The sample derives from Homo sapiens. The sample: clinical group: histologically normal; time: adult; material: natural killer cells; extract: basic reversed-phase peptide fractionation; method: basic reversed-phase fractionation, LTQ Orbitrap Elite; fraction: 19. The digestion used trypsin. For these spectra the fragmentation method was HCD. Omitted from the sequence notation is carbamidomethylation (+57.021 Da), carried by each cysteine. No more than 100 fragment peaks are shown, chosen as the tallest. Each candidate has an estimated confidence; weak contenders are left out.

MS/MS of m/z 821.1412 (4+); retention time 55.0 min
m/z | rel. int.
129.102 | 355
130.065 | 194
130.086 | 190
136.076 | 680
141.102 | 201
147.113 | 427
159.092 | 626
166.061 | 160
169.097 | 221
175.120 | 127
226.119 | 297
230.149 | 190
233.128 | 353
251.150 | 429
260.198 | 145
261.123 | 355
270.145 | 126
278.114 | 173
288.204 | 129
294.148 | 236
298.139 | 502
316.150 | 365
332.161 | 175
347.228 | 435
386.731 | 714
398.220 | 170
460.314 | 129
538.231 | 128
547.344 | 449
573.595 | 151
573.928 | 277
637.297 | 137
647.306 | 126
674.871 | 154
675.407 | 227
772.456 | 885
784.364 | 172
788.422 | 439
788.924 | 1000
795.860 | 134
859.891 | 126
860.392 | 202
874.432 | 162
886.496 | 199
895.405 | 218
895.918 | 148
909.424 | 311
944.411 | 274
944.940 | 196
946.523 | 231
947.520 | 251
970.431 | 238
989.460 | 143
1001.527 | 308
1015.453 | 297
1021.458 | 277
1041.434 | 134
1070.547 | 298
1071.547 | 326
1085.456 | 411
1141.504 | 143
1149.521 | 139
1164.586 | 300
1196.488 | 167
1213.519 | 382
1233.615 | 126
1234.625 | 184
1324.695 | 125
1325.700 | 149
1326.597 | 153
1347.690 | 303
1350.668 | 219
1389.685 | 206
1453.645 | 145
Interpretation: [Carbamyl]-APYYNYKDPAGHFHQVWYDNPQSISLK
Confidence: almost certain, 99%
Next best: nothing close
Modifications: carbamylation on the N-terminus
Formula: C153H209N39O43
Calculated monoisotopic mass: 3280.5366 Da
Precursor mass error: -0.3 ppm
Explained intensity: 35%
Bonds covered: 12 of 26
Precursor neutral mass: 3280.536 Da
Fragment ions: y1-H2O 129.102 | y1-NH3 130.086 | immonium Y 136.076 | y1 147.113 | immonium W 159.092 | internal PAG 226.119 | y2 260.198 | y3 347.228 | y7++ 386.731 | y4 460.314 | b4 538.231 | y5 547.344 | internal PAGHFH 647.306 | y6 675.407 | y7 772.456 | y8 886.496 | y9 1001.527 | b8-NH3 1041.434 | y10 1164.586 | y11 1350.668